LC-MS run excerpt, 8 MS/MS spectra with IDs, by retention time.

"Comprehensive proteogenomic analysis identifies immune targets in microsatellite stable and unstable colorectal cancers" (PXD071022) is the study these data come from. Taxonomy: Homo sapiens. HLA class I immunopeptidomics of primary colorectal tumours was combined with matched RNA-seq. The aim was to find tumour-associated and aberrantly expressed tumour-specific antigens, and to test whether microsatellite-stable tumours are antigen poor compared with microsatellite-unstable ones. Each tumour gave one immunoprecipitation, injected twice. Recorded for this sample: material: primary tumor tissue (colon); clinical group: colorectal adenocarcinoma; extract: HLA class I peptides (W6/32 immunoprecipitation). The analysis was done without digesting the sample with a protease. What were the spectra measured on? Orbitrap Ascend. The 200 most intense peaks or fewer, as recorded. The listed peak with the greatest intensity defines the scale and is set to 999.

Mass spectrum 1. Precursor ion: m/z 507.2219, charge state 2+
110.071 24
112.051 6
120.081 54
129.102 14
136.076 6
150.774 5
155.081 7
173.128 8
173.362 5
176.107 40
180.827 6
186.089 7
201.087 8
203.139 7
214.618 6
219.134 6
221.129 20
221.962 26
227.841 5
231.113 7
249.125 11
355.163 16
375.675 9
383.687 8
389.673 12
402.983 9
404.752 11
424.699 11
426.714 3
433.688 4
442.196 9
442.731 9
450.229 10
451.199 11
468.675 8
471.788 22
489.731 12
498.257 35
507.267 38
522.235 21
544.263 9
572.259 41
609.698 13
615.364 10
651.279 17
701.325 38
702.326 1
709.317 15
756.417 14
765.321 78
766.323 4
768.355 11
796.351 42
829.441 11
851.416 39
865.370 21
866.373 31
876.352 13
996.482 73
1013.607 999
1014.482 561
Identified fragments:
451.199 → y3 +REM(+15.99)
522.235 → y4 +A
651.279 → y5 +E
765.321 → y6 +N
866.373 → y7 +T
433.688 → y7++
249.125 → b2 +FT
424.699 → b7++
701.325 → y6-CH4SO
231.113 → b2-H2O
221.129 → a2
120.081 → imm(F)
702.326 → y6-CH4SO M+1
766.323 → y6 M+1
Possible sequences:
  FTNEAREM(+15.99) (highly likely, 90%)
Formula: C41H64N12O16S; Protein match: Cold shock domain-containing protein E1 (CSDE1, O75534); Taxon: Homo sapiens; Measured neutral mass: 1012.429 Da; Residues whose order the peaks leave open: R6-E7

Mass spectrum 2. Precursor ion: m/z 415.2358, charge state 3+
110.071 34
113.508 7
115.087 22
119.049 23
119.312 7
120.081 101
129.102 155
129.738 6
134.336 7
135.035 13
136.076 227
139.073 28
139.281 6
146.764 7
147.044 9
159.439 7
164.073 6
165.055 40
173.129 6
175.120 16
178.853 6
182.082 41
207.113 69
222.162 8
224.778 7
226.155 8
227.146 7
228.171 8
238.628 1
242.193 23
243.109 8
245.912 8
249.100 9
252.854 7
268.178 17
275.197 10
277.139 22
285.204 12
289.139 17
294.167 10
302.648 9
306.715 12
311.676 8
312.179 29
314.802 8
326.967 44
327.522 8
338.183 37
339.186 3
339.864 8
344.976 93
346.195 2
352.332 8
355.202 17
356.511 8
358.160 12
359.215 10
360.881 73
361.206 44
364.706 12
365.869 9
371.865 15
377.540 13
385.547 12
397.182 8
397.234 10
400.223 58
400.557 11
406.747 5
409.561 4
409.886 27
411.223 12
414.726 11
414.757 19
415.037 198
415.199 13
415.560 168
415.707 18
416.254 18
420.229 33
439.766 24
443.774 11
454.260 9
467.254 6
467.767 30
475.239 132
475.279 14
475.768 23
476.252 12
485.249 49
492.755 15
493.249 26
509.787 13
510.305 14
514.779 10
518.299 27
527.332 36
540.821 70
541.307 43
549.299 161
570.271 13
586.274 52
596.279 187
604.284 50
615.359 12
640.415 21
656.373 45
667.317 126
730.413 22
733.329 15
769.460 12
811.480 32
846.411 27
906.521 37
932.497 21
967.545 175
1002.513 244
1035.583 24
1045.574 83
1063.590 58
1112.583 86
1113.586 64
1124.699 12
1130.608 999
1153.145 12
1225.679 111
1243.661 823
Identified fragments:
182.082 → y1 +Y
338.183 → y2 +R
475.239 → y3 +H
604.284 → y4 +E
302.648 → y4++
733.329 → y5 +E
846.411 → y6 +L
1002.513 → y7 +R
1130.608 → y8 +K
377.540 → y8+++
640.415 → b5
769.460 → b6 +E
906.521 → b7 +H
586.274 → y4-H2O
358.160 → y5-H2O++
492.755 → y7-H2O++
493.249 → y7-NH3++
409.561 → precursor-NH3+++
527.332 → internal KRLE
110.071 → imm(H)
136.076 → imm(Y)
339.186 → y2 M+1
Possible sequences:
  LKRLEEHRY (almost certain, 99%)
Formula: C55H90N18O15; Protein match: Choline/ethanolaminephosphotransferase 1 (CEPT1, Q9Y6K0); Taxon: Homo sapiens; Measured neutral mass: 1242.686 Da; Residues whose order the peaks leave open: none

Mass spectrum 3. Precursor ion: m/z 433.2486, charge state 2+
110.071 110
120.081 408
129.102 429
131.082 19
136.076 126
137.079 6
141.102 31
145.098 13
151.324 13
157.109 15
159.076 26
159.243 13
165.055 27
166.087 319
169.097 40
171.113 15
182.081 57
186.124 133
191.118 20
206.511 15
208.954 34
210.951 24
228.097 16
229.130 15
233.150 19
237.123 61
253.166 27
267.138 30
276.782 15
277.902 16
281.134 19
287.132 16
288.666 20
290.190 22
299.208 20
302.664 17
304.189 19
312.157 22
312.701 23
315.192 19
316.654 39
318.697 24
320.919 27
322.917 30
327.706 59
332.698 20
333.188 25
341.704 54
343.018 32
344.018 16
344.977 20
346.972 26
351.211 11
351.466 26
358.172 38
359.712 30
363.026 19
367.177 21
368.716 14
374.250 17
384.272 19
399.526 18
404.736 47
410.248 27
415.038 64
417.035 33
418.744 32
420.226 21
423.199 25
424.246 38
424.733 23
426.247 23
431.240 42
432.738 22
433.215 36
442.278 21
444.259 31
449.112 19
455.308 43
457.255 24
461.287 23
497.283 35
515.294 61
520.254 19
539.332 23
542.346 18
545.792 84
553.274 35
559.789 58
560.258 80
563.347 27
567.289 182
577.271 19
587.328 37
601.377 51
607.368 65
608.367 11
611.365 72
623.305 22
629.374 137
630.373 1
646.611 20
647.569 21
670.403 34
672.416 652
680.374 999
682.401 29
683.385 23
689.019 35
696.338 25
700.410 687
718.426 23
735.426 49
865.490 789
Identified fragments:
166.087 → y1 +F
237.123 → y2 +A
567.289 → y5 +RSS
680.374 → y6 +I
404.736 → y7++ +K
186.124 → b2 +GK
299.208 → b3 +I
455.308 → b4 +R
542.346 → b5 +S
629.374 → b6 +S
315.192 → b6++
700.410 → b7 +A
169.097 → b2-NH3
611.365 → b6-H2O
682.401 → b7-H2O
683.385 → b7-NH3
341.704 → b7-H2O++
601.377 → a6
672.416 → a7
424.246 → precursor-H2O++
424.733 → precursor-NH3++
865.490 → precursor
131.082 → internal SA-CO
159.076 → internal SA
444.259 → internal IRSS
120.081 → imm(F)
630.373 → b6 M+1
Possible sequences:
  GKIRSSAF (almost certain, 99%)
Formula: C38H64N12O11; Protein match: Protein PRR14L (PRR14L, Q5THK1); Taxon: Homo sapiens; Measured neutral mass: 864.483 Da; Residues whose order the peaks leave open: none

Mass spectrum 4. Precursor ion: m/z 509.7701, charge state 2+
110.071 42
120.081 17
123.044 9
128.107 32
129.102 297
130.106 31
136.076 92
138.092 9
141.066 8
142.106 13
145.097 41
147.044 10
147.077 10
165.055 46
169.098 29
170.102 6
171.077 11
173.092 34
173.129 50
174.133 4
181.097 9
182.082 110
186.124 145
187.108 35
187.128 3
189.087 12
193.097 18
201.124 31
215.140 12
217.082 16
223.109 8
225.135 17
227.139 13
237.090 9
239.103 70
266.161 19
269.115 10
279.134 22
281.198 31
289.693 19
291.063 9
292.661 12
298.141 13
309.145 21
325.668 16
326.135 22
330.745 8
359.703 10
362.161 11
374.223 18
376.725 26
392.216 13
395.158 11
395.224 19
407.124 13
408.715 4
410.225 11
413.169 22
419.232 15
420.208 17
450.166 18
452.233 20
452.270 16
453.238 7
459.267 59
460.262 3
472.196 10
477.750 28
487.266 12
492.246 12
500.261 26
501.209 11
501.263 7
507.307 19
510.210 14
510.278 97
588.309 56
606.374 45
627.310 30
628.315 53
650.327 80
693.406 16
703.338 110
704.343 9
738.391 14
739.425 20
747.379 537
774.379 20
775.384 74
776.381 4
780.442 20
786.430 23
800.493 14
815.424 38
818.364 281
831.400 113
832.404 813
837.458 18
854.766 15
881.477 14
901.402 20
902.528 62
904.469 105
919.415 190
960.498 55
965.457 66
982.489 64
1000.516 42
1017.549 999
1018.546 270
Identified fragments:
182.082 → y1 +Y
239.103 → y2 +G
326.135 → y3 +S
413.169 → y4 +S
881.477 → y8
266.161 → b2 +HK
507.307 → b4 +QL
606.374 → b5 +V
693.406 → b6 +S
780.442 → b7 +S
837.458 → b8 +G
419.232 → b8++
395.158 → y4-H2O
410.225 → b8-H2O++
110.071 → imm(H)
136.076 → imm(Y)
Possible sequences:
  HKQLVSSGY (highly likely, 90%)
Formula: C45H71N13O14; Protein match: Caskin-2 (CASKIN2, Q8WXE0); Taxon: Homo sapiens; Measured neutral mass: 1017.526 Da; Residues whose order the peaks leave open: Q3-L4

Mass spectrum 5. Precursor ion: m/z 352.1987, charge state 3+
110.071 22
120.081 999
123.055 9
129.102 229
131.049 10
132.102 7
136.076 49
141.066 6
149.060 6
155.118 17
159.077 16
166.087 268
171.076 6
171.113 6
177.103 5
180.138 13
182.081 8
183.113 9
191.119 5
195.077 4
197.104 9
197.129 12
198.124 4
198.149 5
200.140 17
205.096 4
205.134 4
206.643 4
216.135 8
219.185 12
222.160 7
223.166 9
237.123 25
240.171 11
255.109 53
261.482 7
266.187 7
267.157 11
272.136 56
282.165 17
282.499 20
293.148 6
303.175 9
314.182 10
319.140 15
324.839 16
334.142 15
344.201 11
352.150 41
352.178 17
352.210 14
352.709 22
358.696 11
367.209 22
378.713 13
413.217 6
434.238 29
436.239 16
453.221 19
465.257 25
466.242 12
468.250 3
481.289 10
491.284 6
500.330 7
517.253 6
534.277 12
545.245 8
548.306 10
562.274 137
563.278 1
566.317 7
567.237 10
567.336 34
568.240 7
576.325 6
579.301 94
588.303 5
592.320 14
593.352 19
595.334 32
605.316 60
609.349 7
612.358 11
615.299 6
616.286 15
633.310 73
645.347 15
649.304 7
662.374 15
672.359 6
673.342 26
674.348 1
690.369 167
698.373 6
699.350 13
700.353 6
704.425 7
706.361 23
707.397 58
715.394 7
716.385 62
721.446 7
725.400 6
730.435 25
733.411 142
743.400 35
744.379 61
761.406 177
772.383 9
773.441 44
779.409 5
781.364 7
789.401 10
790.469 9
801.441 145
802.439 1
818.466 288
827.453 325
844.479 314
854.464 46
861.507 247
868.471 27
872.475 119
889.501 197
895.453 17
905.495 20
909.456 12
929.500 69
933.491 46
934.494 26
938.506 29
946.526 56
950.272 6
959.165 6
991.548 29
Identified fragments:
166.087 → y1 +F
237.123 → y2 +A
129.102 → b2++ +KK
500.330 → b4 +SR
704.425 → b6 +FG
818.466 → b7 +N
889.501 → b8 +A
334.142 → y3-NH3
781.364 → y7-NH3
909.456 → y8-NH3
240.171 → b2-NH3
344.201 → b6-NH3++
801.441 → b7-NH3
872.475 → b8-NH3
790.469 → a7
861.507 → a8
177.103 → internal FG-CO
198.124 → internal KS-H2O
205.096 → internal FG
216.135 → internal KS
319.140 → internal FGN
120.081 → imm(F)
802.439 → b7-NH3 M+1
Possible sequences:
  KKSRFGNAF (highly likely, 90%)
Formula: C48H75N15O12; Protein match: Pre-mRNA-processing-splicing factor 8 (PRPF8, Q6P2Q9); Taxon: Homo sapiens; Measured neutral mass: 1053.574 Da; Residues whose order the peaks leave open: S3-R4, F5-G6

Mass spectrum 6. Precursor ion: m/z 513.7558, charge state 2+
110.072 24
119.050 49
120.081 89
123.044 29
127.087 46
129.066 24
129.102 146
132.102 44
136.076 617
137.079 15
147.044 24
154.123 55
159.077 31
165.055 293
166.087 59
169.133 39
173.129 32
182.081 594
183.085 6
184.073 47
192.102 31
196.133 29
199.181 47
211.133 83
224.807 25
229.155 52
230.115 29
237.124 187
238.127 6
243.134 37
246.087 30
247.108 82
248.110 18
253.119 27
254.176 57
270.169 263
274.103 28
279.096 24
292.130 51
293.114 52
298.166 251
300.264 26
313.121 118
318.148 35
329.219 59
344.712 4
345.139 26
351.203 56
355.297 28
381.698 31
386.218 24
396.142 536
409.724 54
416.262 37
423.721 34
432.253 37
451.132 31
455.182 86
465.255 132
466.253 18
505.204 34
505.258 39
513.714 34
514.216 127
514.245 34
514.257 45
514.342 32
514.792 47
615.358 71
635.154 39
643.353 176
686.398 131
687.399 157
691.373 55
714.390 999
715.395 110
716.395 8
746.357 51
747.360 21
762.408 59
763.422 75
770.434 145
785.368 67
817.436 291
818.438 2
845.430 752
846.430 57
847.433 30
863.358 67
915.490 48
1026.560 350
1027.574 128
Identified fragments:
182.081 → y1 +Y
313.121 → y2 +M
230.115 → b2 +TQ
386.218 → b3 +R
643.353 → b6 +VSA
714.390 → b7 +A
845.430 → b8 +M
615.358 → a6
686.398 → a7
817.436 → a8
136.076 → imm(Y)
137.079 → imm(Y) M+1
183.085 → y1 M+1
715.395 → b7 M+1
716.395 → b7 M+2
818.438 → a8 M+1
846.430 → b8 M+1
847.433 → b8 M+2
Possible sequences:
  TQRVSAAMY (almost certain, 98%)
Formula: C43H71N13O14S; Protein match: Cytoplasmic FMR1-interacting protein 1 (CYFIP1, Q7L576); Taxon: Homo sapiens; Measured neutral mass: 1025.497 Da; Residues whose order the peaks leave open: T1-Q2, V4-A6

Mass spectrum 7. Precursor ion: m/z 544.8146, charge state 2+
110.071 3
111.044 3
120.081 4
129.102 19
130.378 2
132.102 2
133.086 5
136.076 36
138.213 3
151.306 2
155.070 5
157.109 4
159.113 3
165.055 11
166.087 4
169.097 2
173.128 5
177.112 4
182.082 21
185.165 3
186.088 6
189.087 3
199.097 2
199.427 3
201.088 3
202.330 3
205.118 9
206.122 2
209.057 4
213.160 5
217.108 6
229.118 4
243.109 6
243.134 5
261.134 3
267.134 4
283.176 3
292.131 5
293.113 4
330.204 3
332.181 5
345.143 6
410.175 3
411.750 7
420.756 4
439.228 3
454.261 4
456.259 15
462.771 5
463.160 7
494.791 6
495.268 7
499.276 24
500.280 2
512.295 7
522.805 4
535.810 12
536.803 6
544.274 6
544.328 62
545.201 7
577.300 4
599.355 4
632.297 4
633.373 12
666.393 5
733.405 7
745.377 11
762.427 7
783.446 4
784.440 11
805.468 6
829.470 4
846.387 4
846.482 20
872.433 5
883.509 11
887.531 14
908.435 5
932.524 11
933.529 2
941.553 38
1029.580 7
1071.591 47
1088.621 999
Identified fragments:
166.087 → y1 +F
267.134 → y2 +T
633.373 → y5 +PLR
762.427 → y6 +E
932.524 → y8 +AV
456.259 → b4
666.393 → b6 +PL
411.750 → b7++ +R
745.377 → y6-NH3
439.228 → b4-NH3
805.468 → b7-NH3
535.810 → precursor-H2O++
1088.621 → precursor
120.081 → imm(F)
933.529 → y8 M+1
Possible sequences:
  RAVEPLRTF (highly likely, 85%)
Formula: C49H81N15O13; Protein match: N-acetylglucosamine-1-phosphodiester alpha-N-acetylglucosaminidase (NAGPA, Q9UK23); Taxon: Homo sapiens; Measured neutral mass: 1087.615 Da; Residues whose order the peaks leave open: A2-V3, P5-L6

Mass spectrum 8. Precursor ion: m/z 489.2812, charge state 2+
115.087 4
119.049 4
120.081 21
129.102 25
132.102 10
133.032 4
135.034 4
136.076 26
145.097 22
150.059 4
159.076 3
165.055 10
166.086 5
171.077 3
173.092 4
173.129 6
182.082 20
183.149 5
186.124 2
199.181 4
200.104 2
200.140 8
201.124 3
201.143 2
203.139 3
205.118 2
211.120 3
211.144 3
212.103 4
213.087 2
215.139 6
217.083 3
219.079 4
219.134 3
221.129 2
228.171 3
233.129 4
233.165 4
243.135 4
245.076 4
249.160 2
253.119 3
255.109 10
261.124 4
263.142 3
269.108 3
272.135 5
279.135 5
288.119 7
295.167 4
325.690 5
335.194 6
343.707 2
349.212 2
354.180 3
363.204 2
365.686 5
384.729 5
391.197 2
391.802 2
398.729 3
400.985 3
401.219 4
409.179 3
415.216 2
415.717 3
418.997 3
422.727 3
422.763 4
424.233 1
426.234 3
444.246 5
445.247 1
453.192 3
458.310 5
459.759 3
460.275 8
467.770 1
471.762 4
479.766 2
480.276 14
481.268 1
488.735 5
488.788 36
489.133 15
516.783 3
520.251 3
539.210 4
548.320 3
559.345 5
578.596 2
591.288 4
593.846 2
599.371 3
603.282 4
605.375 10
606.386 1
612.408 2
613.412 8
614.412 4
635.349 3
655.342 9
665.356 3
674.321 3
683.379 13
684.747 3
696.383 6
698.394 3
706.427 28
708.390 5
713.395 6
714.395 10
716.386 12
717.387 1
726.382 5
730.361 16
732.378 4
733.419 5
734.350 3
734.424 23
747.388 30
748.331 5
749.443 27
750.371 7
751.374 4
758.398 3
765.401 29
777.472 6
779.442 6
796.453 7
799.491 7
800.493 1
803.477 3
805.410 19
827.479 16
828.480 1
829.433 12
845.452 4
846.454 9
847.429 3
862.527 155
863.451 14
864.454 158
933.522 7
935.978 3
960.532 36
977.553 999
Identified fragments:
132.102 → y1 +I
458.310 → y4 +ARV
605.375 → y5 +F
706.427 → y6 +T
862.527 → y7 +R
272.135 → b2 +DR
520.251 → b4 +TF
591.288 → b5 +A
747.388 → b6 +R
846.454 → b7 +V
422.763 → y7-H2O++
255.109 → b2-NH3
730.361 → b6-NH3
365.686 → b6-NH3++
829.433 → b7-NH3
415.216 → b7-NH3++
480.276 → precursor-H2O++
977.553 → precursor
120.081 → imm(F)
Possible sequences:
  DRTFARVI (almost certain, 99%)
Formula: C43H72N14O12; Protein match: Structural maintenance of chromosomes protein 1A (SMC1A, Q14683); Taxon: Homo sapiens; Measured neutral mass: 976.548 Da; Residues whose order the peaks leave open: none